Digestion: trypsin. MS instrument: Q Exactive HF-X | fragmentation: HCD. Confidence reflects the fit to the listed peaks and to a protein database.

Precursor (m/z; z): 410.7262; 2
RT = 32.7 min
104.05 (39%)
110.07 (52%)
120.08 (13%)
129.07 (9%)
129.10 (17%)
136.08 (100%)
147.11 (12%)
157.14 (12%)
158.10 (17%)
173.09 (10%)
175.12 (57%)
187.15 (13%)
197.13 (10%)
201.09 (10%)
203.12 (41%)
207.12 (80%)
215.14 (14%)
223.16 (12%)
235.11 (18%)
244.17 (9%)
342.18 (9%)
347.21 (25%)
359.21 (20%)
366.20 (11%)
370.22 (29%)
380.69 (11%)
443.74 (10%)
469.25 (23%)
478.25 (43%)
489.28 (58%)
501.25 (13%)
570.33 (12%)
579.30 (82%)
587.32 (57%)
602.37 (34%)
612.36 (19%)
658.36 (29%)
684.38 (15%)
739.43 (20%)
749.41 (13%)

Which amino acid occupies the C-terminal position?
Arginine, i.e. R.

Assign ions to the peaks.
y5 579.30, y1 175.12, y4 478.25, imm(M) 104.05, y3 347.21, y7 749.41, y7-H2O++ 366.20, b2 129.07

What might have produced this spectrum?
AGLTMATR (99%)

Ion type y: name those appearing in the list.
y1, y3, y4, y5 and y7.

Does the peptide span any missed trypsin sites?
No missed cleavages.